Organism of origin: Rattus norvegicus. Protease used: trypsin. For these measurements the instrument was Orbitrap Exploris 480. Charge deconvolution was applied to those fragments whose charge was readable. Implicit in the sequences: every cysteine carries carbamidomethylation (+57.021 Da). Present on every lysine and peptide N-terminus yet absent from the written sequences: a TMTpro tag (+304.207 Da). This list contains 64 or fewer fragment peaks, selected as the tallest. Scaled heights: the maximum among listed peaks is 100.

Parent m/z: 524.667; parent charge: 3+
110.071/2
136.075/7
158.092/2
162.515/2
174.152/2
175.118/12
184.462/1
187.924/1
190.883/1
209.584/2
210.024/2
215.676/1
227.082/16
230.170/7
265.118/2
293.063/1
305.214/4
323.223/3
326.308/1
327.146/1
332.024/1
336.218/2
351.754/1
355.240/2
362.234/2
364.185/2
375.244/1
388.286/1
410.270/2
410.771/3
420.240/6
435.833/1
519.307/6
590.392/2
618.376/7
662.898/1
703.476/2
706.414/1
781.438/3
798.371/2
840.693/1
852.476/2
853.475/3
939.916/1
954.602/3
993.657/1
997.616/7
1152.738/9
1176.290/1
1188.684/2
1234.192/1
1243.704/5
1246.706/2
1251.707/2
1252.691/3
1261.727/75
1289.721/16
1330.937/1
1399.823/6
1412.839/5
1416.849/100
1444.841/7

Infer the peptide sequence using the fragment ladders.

The precursor, m/z 524.667 with charge state 3+, has neutral mass 1570.979 Da.

y series, C-terminal residue first, counted from water plus a proton (19.018):
y1 175.118: +156.100 = R
y ion 954.602: +779.484 = unidentified residues
y ion 1152.738: +198.136 = a gap consistent with V + V
The gap from the last y ion to the whole peptide (MH+) is 419.25, which corresponds to D with the terminal +304.21

The b series is read from the N-terminus and starts from a proton (1.007):
b1 420.240: +419.233 = D with the terminal +304.21
b2 519.307: +99.067 = V
b3 618.376: +99.069 = V
b4 781.438: +163.062 = Y
b5 852.476: +71.038 = A
Final b -> MH+ less water: 701.50 = unidentified residues

b 852.476 plus y 175.118 differs from the neutral mass plus two protons by 545.40 = tentatively K(+304.21) + L/I, order unknown

Sequence with mass gaps: DVVYA{545.40}R.

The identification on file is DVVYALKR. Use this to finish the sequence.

LK[TMTpro] accounts for the 545.40 gap (calc. 545.386).
The peptide's calculated mass is 1570.969 Da.

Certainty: 0.90
Assigned peaks: immonium Y (136.075); y1-17 (158.092); y1 (175.118); intact tag (305.214); b1 (420.240); b2 (519.307); b3 (618.376); y3-17 (703.476); b4 (781.438); b5 (852.476); y5 (954.602); y7 (1152.738)